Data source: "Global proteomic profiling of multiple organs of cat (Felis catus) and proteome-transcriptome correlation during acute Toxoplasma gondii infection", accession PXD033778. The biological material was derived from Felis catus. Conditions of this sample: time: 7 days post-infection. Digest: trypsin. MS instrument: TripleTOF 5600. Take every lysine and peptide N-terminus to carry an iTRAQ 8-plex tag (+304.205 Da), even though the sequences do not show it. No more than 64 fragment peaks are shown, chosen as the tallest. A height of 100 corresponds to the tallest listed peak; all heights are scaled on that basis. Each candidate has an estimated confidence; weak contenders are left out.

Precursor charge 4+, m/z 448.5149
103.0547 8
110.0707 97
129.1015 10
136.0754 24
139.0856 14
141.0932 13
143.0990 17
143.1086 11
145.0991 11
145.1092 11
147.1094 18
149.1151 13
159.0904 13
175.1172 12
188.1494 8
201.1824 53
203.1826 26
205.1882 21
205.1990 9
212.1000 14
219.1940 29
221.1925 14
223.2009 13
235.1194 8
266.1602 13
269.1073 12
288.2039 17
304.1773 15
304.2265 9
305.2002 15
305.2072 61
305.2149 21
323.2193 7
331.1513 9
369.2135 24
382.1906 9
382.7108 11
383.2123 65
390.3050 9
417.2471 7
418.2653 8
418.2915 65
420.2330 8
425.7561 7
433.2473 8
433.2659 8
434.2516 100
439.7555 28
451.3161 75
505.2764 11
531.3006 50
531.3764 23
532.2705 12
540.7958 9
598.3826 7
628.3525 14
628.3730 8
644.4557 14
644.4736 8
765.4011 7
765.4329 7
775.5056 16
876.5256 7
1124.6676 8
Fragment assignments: 110.0707: imm. H | 382.1906: int. HLM | 383.2123: b4 2+ | 434.2516: b1 | 439.7555: b5 2+ | 451.3161: y1 | 505.2764: b6 2+ | 531.3006: b2 | 540.7958: b7 2+ | 598.3826: y2 | 628.3525: b3 | 765.4329: b4
Assignment: EPPHLMAIFK (confidence 0.99)
PTMs: only the fixed ones
Monoisotopic mass: 1790.0374 Da
Share of listed intensity explained: 37%
Bonds covered: 9 of 9
From protein: Villin-1 (VIL1, A0ABI7YPH3)
Order not fixed by the main ion series: none